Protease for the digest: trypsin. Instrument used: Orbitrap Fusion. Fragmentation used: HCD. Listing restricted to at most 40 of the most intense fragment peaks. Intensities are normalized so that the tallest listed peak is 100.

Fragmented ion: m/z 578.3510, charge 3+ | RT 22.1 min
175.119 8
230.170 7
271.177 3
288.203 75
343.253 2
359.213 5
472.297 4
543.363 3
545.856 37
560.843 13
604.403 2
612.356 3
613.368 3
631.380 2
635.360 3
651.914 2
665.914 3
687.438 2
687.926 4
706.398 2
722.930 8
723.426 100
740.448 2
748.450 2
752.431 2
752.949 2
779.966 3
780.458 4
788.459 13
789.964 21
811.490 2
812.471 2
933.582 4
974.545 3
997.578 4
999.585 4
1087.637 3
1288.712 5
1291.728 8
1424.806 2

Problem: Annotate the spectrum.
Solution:
| m/z | ion |
|---|---|
| 175.12 | y1 +R |
| 288.20 | y2 +L |
| 613.37 | y5 +PID |
| 631.38 | y9^2 |
| 687.93 | y10^2 +I |
| 359.21 | b1 +[TMT6plex]-E |
| 472.30 | b2 +I |
| 635.36 | b3 +Y |
| 706.40 | b4 +A |
| 560.84 | b6^2 +GK[TMT6plex] |
| 665.91 | b8^2 +PI |
| 723.43 | b9^2 +D |
| 779.97 | b10^2 +L |
| 271.18 | y2-17 |
| 230.17 | cleaved tag |

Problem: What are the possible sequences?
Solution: [TMT6plex]-EIYAGK[TMT6plex]PIDLR
Est. probability: 99%

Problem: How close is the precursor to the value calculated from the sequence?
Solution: Compared with the calculated m/z (578.3502), the error amounts to +1.3 ppm.